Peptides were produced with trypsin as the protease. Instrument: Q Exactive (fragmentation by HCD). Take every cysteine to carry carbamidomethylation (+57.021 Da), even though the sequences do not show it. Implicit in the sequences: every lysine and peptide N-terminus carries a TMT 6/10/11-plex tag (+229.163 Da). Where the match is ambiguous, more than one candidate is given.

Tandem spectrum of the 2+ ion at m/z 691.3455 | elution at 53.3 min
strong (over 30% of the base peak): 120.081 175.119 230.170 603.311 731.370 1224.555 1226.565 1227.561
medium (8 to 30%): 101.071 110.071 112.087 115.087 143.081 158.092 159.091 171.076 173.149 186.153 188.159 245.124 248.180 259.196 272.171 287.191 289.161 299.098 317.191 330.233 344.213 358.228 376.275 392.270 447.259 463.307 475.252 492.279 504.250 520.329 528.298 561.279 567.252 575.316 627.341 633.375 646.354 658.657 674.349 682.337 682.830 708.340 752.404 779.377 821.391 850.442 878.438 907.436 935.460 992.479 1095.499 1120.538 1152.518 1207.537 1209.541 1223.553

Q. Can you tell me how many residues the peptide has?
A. 12 residues long.

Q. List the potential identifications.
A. GGMQAGFGGQSR
Confidence: 99%
Could also be: nothing close

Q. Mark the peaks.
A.
* 101.071 = immonium Q
* 112.087 = immonium R-NH3
* 120.081 = immonium F
* 158.092 = y1-NH3
* 175.119 = y1
* 230.170 = intact tag
* 245.124 = y2-NH3
* 259.196 = a1
* 287.191 = b1
* 344.213 = b2
* 447.259 = a3
* 475.252 = b3
* 504.250 = y5
* 575.316 = a4
* 603.311 = b4
* 646.354 = a5
* 674.349 = b5
* 682.337 = p-H2O++
* 682.830 = p-NH3++
* 708.340 = y7
* 731.370 = b6
* 779.377 = y8
* 850.442 = a7
* 878.438 = b7
* 907.436 = y9
* 935.460 = b8
* 992.479 = b9
* 1095.499 = y11
* 1120.538 = b10